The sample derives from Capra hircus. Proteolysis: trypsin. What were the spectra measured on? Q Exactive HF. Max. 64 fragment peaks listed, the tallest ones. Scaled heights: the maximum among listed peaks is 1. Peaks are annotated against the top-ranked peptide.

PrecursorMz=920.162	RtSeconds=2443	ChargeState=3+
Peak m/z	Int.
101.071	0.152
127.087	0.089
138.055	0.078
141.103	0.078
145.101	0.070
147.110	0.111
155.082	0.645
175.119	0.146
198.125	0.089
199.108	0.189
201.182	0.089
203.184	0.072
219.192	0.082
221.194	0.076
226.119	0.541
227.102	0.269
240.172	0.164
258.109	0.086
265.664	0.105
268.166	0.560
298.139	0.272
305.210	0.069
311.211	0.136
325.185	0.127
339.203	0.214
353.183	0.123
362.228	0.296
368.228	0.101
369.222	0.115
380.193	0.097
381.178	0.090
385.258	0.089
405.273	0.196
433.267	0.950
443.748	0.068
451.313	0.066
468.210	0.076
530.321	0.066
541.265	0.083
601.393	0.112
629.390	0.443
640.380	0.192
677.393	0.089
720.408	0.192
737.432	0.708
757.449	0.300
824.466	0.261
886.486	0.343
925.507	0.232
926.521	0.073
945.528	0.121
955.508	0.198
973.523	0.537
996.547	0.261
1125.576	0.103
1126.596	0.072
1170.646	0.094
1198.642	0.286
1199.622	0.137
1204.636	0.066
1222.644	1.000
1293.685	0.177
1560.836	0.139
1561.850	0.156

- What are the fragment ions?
  175.119 y1, 385.258 y3, 640.380 y6, 737.432 y7, 369.222 y7++, 824.466 y8, 925.507 y9, 996.547 y10, 1125.576 y11, 1222.644 y12, 1293.685 y13, 1560.836 y16, 362.228 b1, 433.267 b2, 530.321 b3, 629.390 b4, 757.449 b5, 886.486 b6, 973.523 b7, 1198.642 b9, 368.228 y3-NH3, 720.408 y7-NH3, 1204.636 y12-H2O, 955.508 b7-H2O, 405.273 a2, 601.393 a4, 945.528 a7, 1170.646 a9, 127.087 PG-CO internal, 155.082 PG internal, 198.125 PQ-CO internal, 199.108 PE-CO internal, 226.119 PQ internal, 227.102 PE internal, 258.109 QE internal, 268.166 APV internal, 298.139 APE internal, 325.185 PVQ internal, 339.203 PGLA internal, 353.183 SPPA internal, 380.193 PQPG internal, 541.265 PVQES internal, 101.071 Q immonium, 305.210 cleaved tag, 1561.850 y16 M+1

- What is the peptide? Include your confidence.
  [iTRAQ8plex]-GAPVQESPQPGLAPEATSPPASPLR [high, 99%]

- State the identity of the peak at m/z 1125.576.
  Ion y11 is the peak at m/z 1125.576: the last 11 residues (EATSPPASPLR), charge 1+.

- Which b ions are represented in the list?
  b1, b2, b3, b4, b5, b6, b7 and b9.

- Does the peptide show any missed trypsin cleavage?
  There are none.